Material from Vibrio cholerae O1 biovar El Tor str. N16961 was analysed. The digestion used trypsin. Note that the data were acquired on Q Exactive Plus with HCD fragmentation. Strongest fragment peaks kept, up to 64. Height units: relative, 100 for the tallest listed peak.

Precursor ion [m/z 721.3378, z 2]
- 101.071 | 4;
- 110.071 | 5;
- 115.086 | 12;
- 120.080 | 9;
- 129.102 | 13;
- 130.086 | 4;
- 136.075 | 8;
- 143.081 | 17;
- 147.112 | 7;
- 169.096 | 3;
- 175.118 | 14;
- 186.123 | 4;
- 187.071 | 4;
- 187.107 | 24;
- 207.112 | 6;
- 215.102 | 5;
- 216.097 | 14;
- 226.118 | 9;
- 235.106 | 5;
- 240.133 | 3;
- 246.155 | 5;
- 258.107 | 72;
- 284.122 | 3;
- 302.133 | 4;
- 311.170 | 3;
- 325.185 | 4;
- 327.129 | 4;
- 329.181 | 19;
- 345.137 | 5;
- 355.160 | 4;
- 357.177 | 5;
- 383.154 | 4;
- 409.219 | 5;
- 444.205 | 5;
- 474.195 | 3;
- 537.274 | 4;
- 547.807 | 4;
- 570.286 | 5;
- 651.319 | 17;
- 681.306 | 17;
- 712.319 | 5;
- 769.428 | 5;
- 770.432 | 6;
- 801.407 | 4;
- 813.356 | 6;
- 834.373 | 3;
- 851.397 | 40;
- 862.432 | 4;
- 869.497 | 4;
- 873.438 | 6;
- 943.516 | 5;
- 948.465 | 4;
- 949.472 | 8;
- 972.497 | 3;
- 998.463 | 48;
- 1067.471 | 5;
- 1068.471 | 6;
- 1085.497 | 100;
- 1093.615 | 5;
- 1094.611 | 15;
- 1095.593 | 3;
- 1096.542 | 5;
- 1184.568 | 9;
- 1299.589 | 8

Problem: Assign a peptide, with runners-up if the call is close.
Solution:
1. AADVSFEANQYAR, probability 99%

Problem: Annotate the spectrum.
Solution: immonium Q = 101.071 | a_2 = 115.086 | immonium F = 120.080 | immonium Y = 136.075 | b_2 = 143.081 | internal VS-H2O = 169.096 | y_1 = 175.118 | internal AD = 187.071 | internal VS = 187.107 | internal SF-CO = 207.112 | internal DV = 215.102 | internal SF = 235.106 | y_2 = 246.155 | b_3 = 258.107 | internal DVS-H2O = 284.122 | internal DVS = 302.133 | a_4 = 329.181 | b_4 = 357.177 | y_3 = 409.219 | b_5 = 444.205 | y_4 = 537.274 | y_5 = 651.319 | y_7-NH3 = 834.373 | y_7 = 851.397 | y_8 = 998.463 | y_9-NH3 = 1068.471 | y_9 = 1085.497 | y_10 = 1184.568 | y_11 = 1299.589

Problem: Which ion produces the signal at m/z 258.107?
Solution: Peak m/z 258.107 -> b_3: the first 3 residues (AAD), charge 1+.

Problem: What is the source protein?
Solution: FAD dependent oxidoreductase domain-containing protein (VC_A0779, Q9KLG5), residues 396 to 408.